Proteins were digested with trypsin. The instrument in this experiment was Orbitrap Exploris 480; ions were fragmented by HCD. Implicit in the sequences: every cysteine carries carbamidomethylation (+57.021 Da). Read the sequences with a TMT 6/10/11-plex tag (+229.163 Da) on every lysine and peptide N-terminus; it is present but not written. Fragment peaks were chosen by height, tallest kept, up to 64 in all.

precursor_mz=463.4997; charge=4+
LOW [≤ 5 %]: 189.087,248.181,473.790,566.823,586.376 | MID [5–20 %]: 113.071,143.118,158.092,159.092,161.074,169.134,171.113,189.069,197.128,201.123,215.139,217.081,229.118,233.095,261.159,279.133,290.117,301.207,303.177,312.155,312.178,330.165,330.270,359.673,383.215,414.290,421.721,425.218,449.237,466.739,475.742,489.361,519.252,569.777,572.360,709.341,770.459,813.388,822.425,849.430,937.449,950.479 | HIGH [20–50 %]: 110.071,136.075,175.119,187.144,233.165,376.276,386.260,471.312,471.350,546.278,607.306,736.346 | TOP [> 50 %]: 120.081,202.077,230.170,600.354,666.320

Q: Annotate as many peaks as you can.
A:
175.119	y1 +R
312.178	y2 +H
449.237	y3 +H
607.306	y5 +GT
736.346	y6 +E
849.430	y7 +L
425.218	y7^2
950.479	y8 +T
475.742	y8^2
569.777	y10^2 +GM
301.207	b1 +A
414.290	b2 +L
471.312	b3 +G
600.354	b4 +E
770.459	b6 +LG
158.092	y1-NH3
359.673	y6-H2O^2
466.739	y8-H2O^2
572.360	a4
290.117	int(GMT)
110.071	immonium H
230.170	cleaved tag

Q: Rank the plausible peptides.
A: ALGELGMTLEGTHHR, probability 0.99

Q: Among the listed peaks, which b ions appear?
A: b1, b2, b3, b4 and b6.

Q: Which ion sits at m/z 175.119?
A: m/z 175.119 is assigned as y1, that is, the last residue (R), charge 1+.

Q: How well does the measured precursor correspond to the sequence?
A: That is an error of +1.4 ppm, since the calculated m/z is 463.4991.

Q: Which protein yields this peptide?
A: Exonuclease domain-containing protein (EG352_19355, A0AAD0Z3X7, Chryseobacterium indologenes), residues 150 to 164; the same sequence is also encoded elsewhere (other genes: 1).